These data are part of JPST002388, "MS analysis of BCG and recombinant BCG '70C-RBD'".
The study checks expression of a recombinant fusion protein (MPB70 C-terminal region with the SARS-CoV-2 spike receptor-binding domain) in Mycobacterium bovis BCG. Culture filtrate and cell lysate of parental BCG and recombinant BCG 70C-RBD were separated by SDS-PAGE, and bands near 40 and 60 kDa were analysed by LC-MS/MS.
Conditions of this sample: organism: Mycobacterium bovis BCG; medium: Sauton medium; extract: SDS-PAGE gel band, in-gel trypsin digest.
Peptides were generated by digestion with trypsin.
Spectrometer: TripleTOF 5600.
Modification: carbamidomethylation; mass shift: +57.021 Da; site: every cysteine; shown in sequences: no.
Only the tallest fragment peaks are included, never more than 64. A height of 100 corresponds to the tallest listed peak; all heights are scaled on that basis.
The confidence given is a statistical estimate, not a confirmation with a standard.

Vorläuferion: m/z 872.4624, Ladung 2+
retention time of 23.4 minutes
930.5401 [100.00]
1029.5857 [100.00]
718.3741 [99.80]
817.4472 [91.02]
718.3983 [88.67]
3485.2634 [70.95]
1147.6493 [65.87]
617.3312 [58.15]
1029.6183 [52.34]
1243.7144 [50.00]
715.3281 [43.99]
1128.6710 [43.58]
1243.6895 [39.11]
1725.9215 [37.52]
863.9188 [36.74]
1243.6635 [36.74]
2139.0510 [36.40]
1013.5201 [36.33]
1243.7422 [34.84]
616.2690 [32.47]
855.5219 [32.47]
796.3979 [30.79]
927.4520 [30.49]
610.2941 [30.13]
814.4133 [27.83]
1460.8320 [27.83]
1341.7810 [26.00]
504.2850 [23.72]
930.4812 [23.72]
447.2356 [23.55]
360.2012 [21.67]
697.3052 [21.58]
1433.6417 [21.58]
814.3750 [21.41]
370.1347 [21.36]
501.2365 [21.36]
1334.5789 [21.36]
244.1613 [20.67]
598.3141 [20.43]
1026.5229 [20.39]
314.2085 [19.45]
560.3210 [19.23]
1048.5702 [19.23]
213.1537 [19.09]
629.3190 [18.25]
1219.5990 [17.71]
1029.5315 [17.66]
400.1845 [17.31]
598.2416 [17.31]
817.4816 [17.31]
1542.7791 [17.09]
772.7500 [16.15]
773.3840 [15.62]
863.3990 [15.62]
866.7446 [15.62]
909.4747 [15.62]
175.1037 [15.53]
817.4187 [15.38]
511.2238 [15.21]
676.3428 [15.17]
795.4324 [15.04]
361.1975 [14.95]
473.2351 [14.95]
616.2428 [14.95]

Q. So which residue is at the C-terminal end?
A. Arginine, R.

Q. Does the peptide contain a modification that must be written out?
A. No modification to report.

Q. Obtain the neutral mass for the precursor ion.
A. 1742.910 Da, from (m/z − 1.00728) × 2.

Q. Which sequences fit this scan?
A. SEGGGIDVVLVTGLSGAGR
Probability: 0.99

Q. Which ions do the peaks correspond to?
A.
314.2085,internal LVT
360.2012,y4
370.1347,b5-H2O
447.2356,y5
473.2351,a6
501.2365,b6
560.3210,y6
598.2416,b7-H2O
616.2690,b7
617.3312,y7
697.3052,b8-H2O
715.3281,b8
718.3741,y8
796.3979,b9-H2O
814.3750,b9
817.4472,y9
863.9188,precursor-NH3²⁺
909.4747,b10-H2O
927.4520,b10
930.5401,y10
1026.5229,b11
1029.6183,y11
1128.6710,y12
1243.6895,y13

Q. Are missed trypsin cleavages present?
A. No missed sites.

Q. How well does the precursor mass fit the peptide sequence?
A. The calculated m/z comes out at 872.4654, for an error of -3.5 ppm.

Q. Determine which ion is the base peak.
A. The ion at m/z 930.5401 is y10, corresponding to the last 10 residues (LVTGLSGAGR), charge 1+.